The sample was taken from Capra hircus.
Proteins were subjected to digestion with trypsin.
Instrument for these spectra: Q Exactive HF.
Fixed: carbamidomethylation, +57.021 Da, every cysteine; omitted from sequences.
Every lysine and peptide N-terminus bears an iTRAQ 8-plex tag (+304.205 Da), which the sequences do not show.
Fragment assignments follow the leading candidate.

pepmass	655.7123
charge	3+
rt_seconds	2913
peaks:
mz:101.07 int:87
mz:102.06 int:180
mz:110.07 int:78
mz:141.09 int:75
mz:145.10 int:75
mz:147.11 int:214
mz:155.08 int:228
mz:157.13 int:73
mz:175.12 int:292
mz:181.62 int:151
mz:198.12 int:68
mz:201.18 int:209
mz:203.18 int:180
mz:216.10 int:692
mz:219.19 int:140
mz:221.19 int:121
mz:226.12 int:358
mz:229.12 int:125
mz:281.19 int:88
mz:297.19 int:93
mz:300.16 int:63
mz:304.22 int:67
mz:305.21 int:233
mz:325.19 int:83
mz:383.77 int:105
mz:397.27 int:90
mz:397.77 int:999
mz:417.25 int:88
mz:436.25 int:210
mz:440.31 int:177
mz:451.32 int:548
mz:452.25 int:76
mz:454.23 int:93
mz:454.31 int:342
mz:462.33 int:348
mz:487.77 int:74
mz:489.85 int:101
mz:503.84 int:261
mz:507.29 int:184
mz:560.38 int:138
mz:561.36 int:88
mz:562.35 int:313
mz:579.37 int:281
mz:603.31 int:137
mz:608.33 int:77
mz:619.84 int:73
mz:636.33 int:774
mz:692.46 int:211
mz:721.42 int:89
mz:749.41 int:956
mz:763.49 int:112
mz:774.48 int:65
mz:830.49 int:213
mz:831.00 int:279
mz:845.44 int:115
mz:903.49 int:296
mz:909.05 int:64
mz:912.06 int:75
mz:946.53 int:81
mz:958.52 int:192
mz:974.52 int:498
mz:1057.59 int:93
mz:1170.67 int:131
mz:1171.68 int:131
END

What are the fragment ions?
y1 at 451.32, y2 at 579.37, y3 at 692.46, y4 at 763.49, b1 at 436.25, b2 at 507.29, b3 at 636.33, b4 at 749.41, b6 at 903.49, b7 at 974.52, y2-H2O at 561.36, y2-NH3 at 562.35, y11-NH3++ at 721.42, a3 at 608.33, a7 at 946.53, internal PGA at 226.12, internal AVE at 300.16, internal PGAV at 325.19, internal PGAVE at 454.23, imm(Q) at 101.07, imm(E) at 102.06, intact tag at 305.21

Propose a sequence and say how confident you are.
MAELPGAVEALQK (confident, 99%)

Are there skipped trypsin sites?
None present.